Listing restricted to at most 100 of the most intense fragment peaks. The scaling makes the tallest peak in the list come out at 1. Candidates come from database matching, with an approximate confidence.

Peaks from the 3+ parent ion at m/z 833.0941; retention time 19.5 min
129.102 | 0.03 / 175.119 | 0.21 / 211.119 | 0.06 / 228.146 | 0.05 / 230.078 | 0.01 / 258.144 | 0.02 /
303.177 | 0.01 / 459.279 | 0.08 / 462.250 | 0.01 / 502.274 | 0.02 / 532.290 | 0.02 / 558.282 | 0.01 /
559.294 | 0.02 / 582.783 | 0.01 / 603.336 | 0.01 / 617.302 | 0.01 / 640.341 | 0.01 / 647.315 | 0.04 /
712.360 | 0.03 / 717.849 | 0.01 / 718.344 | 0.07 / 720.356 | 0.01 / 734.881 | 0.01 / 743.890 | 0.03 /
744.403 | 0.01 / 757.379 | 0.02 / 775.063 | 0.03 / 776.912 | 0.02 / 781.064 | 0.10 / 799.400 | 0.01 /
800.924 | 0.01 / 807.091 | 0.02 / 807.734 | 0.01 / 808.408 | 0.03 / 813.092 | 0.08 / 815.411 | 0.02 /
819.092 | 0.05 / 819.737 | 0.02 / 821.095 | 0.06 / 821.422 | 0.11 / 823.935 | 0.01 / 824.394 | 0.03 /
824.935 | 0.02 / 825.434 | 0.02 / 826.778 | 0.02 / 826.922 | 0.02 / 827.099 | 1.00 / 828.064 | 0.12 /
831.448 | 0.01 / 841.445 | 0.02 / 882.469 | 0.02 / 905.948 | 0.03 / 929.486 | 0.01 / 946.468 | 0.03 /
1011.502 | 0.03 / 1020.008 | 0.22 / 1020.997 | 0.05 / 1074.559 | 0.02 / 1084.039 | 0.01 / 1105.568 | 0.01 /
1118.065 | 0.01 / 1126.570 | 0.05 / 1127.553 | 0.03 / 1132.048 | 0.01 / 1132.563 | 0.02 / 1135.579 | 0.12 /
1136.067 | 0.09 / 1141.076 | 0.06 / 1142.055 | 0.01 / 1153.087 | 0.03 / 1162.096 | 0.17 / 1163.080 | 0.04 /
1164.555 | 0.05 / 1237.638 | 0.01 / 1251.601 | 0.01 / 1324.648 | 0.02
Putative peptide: ARPVSELEEQGLSREEIDQRR
Confidence in the match: very strong
Mods: none; Elemental formula: C102H173N35O38; Calculated mass: 2496.2681 Da; Error: -3.0 ppm; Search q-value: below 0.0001; Taxon: Akkermansia muciniphila; Neutral mass: 2496.260 Da; Residues the ladder does not order: A1-R2, P3-E6, L7-E8, Q10-R14, I17-D18
Fragment matches:
m/z 175.119: y1
m/z 459.279: y3
m/z 743.890: y12²⁺
m/z 808.408: y13²⁺
m/z 929.486: y15²⁺
m/z 1135.579: y19²⁺
m/z 228.146: b2
m/z 640.341: b6
m/z 882.469: b8
m/z 1011.502: b9
m/z 776.912: b14²⁺
m/z 841.445: b15²⁺
m/z 905.948: b16²⁺
m/z 1020.008: b18²⁺
m/z 1084.039: b19²⁺
m/z 1162.096: b20²⁺
m/z 799.400: y6-NH3
m/z 734.881: y12-H2O²⁺
m/z 1126.570: y19-H2O²⁺
m/z 211.119: b2-NH3
m/z 1153.087: b20-H2O²⁺
m/z 827.099: precursor-H2O³⁺
m/z 258.144: int(GLS)

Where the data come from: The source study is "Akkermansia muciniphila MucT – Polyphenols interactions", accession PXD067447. The sample comes from Akkermansia muciniphila ATCC BAA-835. The sample: strain: MucT (ATCC BAA-835); material: cells; medium: basal medium; treatment: vehicle control; time: 21 h. The proteins were cleaved with trypsin. The fragmentation method was HCD, and the measurements were made on Orbitrap Exploris 480.